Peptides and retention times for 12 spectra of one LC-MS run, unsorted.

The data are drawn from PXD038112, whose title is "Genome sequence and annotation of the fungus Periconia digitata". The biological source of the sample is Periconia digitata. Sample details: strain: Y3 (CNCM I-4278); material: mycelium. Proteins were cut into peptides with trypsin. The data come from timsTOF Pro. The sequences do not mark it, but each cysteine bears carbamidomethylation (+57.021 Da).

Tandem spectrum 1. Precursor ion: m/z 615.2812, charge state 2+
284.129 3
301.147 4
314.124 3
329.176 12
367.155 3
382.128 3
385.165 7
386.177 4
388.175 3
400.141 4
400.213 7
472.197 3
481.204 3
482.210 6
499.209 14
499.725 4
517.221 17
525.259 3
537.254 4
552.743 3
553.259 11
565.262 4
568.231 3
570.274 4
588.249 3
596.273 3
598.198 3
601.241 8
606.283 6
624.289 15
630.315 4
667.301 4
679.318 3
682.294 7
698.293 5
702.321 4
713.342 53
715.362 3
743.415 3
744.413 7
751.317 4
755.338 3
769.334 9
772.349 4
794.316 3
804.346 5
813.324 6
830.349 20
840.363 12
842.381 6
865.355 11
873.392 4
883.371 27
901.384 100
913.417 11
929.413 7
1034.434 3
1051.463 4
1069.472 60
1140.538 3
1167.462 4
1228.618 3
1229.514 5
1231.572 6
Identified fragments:
  329.176 y4
  400.213 y5 +A
  713.342 y8 +PTD
  842.381 y9 +E
  929.413 y10 +S
  301.147 b3 +NSV
  388.175 b4 +S
  517.221 b5 +E
  830.349 b8 +PTD
  901.384 b9 +A
  1069.472 b11 +PA
  499.209 b5-H2O
  596.273 b6-H2O
  698.293 b7-NH3
  813.324 b8-NH3
  883.371 b9-H2O
  1051.463 b11-H2O
  873.392 a9
  606.283 precursor-H2O²⁺
  553.259 internal PTDAPA
Peptide call: NSVSEPTDAPAAA 99%
Eluted at 15.7 min

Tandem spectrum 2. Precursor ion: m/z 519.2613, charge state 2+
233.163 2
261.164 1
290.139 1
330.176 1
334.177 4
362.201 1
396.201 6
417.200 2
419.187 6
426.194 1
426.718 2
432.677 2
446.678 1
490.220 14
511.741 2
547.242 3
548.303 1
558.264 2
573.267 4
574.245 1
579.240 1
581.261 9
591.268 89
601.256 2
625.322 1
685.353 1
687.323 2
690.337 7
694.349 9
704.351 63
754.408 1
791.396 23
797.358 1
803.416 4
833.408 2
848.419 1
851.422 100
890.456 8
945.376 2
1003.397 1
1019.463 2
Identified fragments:
  290.139 y2 +DR
  419.187 y3 +E
  490.220 y4 +A
  591.268 y5 +T
  704.351 y6 +I
  851.422 y7 +F
  334.177 b3 +SVF
  548.303 b5 +IT
  573.267 y5-H2O
  574.245 y5-NH3
  687.323 y6-NH3
  833.408 y7-H2O
  417.200 y7-H2O²⁺
Peptide call: SVFITAEDR 99%
Eluted at 19.2 min

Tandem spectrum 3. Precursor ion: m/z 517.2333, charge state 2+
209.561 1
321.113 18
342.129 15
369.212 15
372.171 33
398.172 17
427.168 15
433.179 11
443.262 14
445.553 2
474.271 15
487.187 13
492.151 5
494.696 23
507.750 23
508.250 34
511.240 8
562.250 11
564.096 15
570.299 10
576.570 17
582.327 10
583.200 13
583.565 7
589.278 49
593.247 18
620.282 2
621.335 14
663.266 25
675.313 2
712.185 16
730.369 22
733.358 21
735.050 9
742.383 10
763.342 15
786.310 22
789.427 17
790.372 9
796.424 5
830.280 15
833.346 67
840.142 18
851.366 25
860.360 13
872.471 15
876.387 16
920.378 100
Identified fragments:
  589.278 y5
  833.346 y7 +DE
  920.378 y8 +S
  786.310 b7
  342.129 internal EDP
Peptide call: LSDEDPETK 95%
Eluted at 6.7 min

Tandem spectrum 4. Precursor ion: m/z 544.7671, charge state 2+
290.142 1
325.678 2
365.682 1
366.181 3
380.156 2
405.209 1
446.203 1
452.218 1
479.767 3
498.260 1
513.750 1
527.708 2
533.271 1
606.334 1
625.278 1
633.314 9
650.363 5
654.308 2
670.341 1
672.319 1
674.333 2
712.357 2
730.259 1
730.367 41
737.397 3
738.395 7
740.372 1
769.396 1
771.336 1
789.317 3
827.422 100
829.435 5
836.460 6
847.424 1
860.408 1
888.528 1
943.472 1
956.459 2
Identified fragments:
  290.142 y2 +DR
  633.314 y5 +TLE
  730.367 y6 +P
  827.422 y7 +P
  712.357 y6-H2O
  405.209 y7-H2O²⁺
Peptide call: FNPPTLEDR 98%
Eluted at 21.3 min

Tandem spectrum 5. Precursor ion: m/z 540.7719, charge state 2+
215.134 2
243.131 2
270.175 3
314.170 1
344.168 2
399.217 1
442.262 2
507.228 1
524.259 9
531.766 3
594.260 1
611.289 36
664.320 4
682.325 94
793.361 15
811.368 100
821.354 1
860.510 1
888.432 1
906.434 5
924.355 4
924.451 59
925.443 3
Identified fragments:
  524.259 y3 +YWR
  611.289 y4 +S
  682.325 y5 +A
  811.368 y6 +E
  924.451 y7 +L
  399.217 b4
  906.434 b8
  344.168 y2-NH3
  507.228 y3-NH3
  594.260 y4-NH3
  664.320 y5-H2O
  793.361 y6-H2O
  531.766 precursor-H2O²⁺
  243.131 internal LE
  314.170 internal LEA
Peptide call: GVLEASYWR 99%
Eluted at 27.4 min

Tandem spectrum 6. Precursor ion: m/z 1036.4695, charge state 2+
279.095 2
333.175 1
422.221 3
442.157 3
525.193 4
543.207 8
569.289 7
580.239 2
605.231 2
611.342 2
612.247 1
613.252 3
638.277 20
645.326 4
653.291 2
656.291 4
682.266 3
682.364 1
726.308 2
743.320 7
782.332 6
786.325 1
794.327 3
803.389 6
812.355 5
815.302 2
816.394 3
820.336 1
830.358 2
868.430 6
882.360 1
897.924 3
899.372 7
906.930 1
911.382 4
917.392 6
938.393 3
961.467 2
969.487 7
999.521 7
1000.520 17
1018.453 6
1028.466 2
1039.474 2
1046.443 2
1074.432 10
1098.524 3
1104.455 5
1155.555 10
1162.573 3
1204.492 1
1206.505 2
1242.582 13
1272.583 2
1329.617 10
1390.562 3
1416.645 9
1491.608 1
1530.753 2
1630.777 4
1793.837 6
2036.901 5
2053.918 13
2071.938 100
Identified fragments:
  422.221 y4
  569.289 y5 +F
  682.364 y6 +L
  868.430 y8 +GE
  969.487 y9 +T
  1098.524 y10 +E
  1155.555 y11 +G
  1242.582 y12 +S
  1329.617 y13 +S
  1416.645 y14 +S
  1630.777 y16 +TL
  1793.837 y17 +Y
  279.095 b2 +DY
  442.157 b3 +Y
  543.207 b4 +T
  656.291 b5 +L
  743.320 b6 +S
  830.358 b7 +S
  917.392 b8 +S
  1204.492 b11 +GET
  1390.562 b13 +GE
  525.193 b4-H2O
  638.277 b5-H2O
  812.355 b7-H2O
  899.372 b8-H2O
  2071.938 precursor
Peptide call: DYYTLSSSGETGELFSSTK 99%
Eluted at 32.9 min

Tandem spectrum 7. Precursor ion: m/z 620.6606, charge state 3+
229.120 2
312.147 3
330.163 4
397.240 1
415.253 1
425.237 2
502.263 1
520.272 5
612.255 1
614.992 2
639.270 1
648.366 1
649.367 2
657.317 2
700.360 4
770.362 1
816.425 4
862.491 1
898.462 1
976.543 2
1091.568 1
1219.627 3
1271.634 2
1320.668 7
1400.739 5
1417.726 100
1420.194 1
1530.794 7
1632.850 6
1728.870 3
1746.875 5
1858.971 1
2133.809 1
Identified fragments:
  520.272 y4
  648.366 y5 +K
  862.491 y7 +TL
  976.543 y8 +N
  1091.568 y9 +D
  1219.627 y11 +GA
  1320.668 y12 +T
  1417.726 y13 +P
  1530.794 y14 +L
  816.425 y15²⁺ +T
  1746.875 y16 +D
  229.120 b2 +ID
  330.163 b3 +T
  502.263 y4-H2O
  700.360 y13-H2O²⁺
  1728.870 y16-H2O
  312.147 b3-H2O
  425.237 b4-H2O
  614.992 precursor-NH3³⁺
Peptide call: IDTLPTGADNTLKPFEK 99%
Eluted at 28.5 min

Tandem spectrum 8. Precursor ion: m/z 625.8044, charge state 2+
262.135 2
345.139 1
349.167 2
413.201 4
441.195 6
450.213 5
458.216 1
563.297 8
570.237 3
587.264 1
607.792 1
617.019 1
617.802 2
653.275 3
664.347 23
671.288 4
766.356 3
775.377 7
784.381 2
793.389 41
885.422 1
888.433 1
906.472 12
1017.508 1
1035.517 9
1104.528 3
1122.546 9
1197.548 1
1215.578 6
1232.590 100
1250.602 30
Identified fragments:
  262.135 y2 +DK
  349.167 y3 +S
  450.213 y4 +T
  563.297 y5 +L
  664.347 y6 +T
  793.389 y7 +E
  906.472 y8 +I
  1035.517 y9 +E
  1122.546 y10 +S
  345.139 b3 +QSE
  458.216 b4 +I
  587.264 b5 +E
  775.377 y7-H2O
  1017.508 y9-H2O
  1104.528 y10-H2O
  441.195 b4-NH3
  570.237 b5-NH3
  671.288 b6-NH3
  784.381 b7-NH3
  885.422 b8-NH3
  1250.602 precursor
Peptide call: QSEIETLTSDK 99%
Eluted at 18.3 min

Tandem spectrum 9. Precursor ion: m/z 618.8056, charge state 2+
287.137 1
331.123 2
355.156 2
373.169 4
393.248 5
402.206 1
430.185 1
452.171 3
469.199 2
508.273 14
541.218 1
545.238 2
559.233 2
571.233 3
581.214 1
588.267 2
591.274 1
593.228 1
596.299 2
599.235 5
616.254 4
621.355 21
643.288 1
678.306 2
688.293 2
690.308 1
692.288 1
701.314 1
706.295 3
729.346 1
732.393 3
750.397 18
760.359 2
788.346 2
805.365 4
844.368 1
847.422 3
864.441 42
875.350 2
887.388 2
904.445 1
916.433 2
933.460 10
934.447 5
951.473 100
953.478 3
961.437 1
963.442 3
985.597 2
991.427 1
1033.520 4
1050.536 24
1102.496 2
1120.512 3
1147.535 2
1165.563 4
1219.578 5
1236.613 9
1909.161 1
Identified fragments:
  393.248 y3 +FVK
  508.273 y4 +D
  621.355 y5 +I
  750.397 y6 +E
  864.441 y7 +N
  951.473 y8 +S
  1050.536 y9 +V
  1165.563 y10 +D
  373.169 b4
  616.254 b6 +NE
  729.346 b7 +I
  844.368 b8 +D
  991.427 b9 +F
  732.393 y6-H2O
  847.422 y7-NH3
  933.460 y8-H2O
  934.447 y8-NH3
  1033.520 y9-NH3
  355.156 b4-H2O
  469.199 b5-H2O
  599.235 b6-NH3
  331.123 internal SNE
Peptide call: ADVSNEIDFVK 99%
Eluted at 27.6 min

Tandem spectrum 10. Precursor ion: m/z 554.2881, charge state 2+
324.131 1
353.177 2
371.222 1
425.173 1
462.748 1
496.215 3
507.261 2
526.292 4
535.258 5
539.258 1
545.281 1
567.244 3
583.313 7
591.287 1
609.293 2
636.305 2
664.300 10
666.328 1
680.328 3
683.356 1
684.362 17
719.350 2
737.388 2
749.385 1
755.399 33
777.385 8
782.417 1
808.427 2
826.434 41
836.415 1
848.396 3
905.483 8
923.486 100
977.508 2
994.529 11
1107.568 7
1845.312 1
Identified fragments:
  526.292 y4
  583.313 y5 +G
  684.362 y6 +T
  755.399 y7 +A
  826.434 y8 +A
  923.486 y9 +P
  994.529 y10 +A
  353.177 b4
  719.350 b8
  848.396 b9 +E
  371.222 y3-H2O
  737.388 y7-H2O
  808.427 y8-H2O
  905.483 y9-H2O
  977.508 y10-NH3
  507.261 b6-H2O
  545.281 precursor-H2O²⁺
  1107.568 precursor
  425.173 internal TGHE
  535.258 internal PAATGH
Peptide call: [+42.0106]-AAPAATGHELK 99%
Eluted at 12.2 min

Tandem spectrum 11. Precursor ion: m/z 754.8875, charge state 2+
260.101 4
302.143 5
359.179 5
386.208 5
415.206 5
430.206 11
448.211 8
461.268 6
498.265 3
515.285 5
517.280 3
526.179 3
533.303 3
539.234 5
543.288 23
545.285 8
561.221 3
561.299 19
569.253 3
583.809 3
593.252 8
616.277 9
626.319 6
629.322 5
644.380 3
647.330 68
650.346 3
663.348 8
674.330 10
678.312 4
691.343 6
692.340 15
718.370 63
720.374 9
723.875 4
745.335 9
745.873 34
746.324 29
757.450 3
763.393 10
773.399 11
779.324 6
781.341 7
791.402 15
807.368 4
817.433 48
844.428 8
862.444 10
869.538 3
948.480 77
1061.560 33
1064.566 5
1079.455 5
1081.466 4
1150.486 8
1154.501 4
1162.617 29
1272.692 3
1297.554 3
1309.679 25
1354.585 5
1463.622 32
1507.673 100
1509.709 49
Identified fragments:
  461.268 y5
  647.330 y7 +GE
  718.370 y8 +A
  817.433 y9 +V
  948.480 y10 +M
  1061.560 y11 +I
  1162.617 y12 +T
  1309.679 y13 +F
  448.211 b5
  561.299 b6 +I
  692.340 b7 +M
  791.402 b8 +V
  862.444 b9 +A
  629.322 y7-H2O
  430.206 b5-H2O
  543.288 b6-H2O
  674.330 b7-H2O
  773.399 b8-H2O
  844.428 b9-H2O
  533.303 a6
  745.873 precursor-H2O²⁺
Peptide call: GAAFTIMVAGESGLGK 99%
Eluted at 33.0 min

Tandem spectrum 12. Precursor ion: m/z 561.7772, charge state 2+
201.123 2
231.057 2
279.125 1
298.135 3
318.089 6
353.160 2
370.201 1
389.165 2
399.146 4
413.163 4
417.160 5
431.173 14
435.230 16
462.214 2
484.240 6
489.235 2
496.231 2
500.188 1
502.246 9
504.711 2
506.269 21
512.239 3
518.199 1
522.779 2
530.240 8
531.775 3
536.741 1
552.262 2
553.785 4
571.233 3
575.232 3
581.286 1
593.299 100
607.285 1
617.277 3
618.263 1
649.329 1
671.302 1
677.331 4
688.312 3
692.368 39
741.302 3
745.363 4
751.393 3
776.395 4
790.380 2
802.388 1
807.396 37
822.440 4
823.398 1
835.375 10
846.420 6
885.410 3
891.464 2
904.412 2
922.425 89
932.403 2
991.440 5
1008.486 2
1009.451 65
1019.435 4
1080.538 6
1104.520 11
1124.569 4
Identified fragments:
  435.230 y3 +PYR
  506.269 y4 +A
  593.299 y5 +S
  692.368 y6 +V
  807.396 y7 +D
  922.425 y8 +D
  1009.451 y9 +S
  201.123 b2 +LS
  431.173 b4 +DD
  530.240 b5 +V
  617.277 b6 +S
  688.312 b7 +A
  489.235 y4-NH3
  790.380 y7-NH3
  904.412 y8-H2O
  991.440 y9-H2O
  496.231 y9-H2O²⁺
  298.135 b3-H2O
  413.163 b4-H2O
  512.239 b5-H2O
  502.246 a5
  318.089 internal SDD
  417.160 internal SDDV
Peptide call: LSDDVSAPYR 90%
Eluted at 16.7 min